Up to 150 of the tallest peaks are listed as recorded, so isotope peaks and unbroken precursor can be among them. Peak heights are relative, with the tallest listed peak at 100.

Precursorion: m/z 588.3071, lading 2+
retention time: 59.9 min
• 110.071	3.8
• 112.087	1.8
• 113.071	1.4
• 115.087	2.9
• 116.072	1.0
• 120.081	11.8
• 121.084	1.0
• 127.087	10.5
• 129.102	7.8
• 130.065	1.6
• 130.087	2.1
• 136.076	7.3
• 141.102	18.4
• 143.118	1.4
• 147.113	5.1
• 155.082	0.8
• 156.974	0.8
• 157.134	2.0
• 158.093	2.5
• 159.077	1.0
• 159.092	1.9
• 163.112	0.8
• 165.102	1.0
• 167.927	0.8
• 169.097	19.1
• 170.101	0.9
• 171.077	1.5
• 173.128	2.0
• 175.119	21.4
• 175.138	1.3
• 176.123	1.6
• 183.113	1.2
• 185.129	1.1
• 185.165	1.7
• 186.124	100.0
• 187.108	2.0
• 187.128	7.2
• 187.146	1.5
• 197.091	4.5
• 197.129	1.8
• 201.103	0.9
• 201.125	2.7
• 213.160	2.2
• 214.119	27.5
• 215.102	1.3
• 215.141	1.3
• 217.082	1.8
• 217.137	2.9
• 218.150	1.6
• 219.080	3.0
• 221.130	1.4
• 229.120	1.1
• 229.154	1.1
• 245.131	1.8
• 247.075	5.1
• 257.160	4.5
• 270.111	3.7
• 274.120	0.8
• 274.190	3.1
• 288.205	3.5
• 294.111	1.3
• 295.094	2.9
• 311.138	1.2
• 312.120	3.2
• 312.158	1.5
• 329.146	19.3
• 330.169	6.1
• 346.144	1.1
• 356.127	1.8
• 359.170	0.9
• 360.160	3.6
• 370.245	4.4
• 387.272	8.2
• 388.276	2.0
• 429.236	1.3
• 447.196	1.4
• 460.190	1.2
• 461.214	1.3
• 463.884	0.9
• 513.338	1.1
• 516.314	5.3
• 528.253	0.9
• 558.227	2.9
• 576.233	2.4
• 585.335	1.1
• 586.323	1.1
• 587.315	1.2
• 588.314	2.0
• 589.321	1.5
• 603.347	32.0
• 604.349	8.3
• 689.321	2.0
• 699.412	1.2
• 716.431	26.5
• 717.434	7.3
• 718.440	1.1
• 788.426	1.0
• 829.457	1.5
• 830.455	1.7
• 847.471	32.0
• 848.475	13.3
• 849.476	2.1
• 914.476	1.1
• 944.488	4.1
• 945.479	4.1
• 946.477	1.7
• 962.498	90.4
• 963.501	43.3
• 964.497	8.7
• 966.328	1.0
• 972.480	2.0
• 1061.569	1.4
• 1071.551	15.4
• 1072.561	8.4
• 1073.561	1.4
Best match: NVDMLSELVR
Match confidence: 99%
Modified residues: none | Molecular formula: C49H86N14O17S | Theoretical neutral mass: 1174.6016 Da | Precursor mass error: -1.7 ppm | Matched intensity: 74% | Taxon: Oryctolagus cuniculus | Precursor neutral mass: 1174.600 Da | Order not fixed by the main ion series: none
Fragment assignments: imm. R-NH3 at 112.087, y1-NH3 at 158.093, int. LS-CO at 173.128, y1 at 175.119, y1 13C at 176.123, int. LS-H2O at 183.113, int. LV-CO at 185.165, a2 at 186.124, int. VD-CO at 187.108, a2 13C at 187.128, b2-NH3 at 197.091, int. LS at 201.125, int. LV at 213.160, b2 at 214.119, int. VD at 215.102, int. SE at 217.082, int. ML-CO at 217.137, int. DM-CO at 219.080, int. ML at 245.131, int. DM at 247.075, y2-NH3 at 257.160, y2 at 274.190, b3-H2O at 311.138, b3-NH3 at 312.120, int. LSE-H2O at 312.158, b3 at 329.146, int. LSE at 330.169, int. VDM at 346.144, int. DML at 360.160, y3-NH3 at 370.245, y3 at 387.272, y3 13C at 388.276, int. SELV at 429.236, b4 at 460.190, y4 at 516.314, y5-H2O at 585.335, y5-NH3 at 586.323, y5 at 603.347, y5 13C at 604.349, y6 at 716.431, y6 13C at 717.434, y6 13C2 at 718.440, y7-H2O at 829.457, y7 at 847.471, y7 13C at 848.475, y7 13C2 at 849.476, y8-H2O at 944.488, y8-NH3 at 945.479, y8-NH3 13C at 946.477, y8 at 962.498, y8 13C at 963.501, y8 13C2 at 964.497, y9 at 1061.569

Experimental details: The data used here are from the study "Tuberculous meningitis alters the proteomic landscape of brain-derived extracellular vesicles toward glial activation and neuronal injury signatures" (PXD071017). Source organism: Oryctolagus cuniculus. Sample conditions: material: brain-derived extracellular vesicles. The peptides result from digestion with trypsin. The peptides were measured on Orbitrap Exploris 240.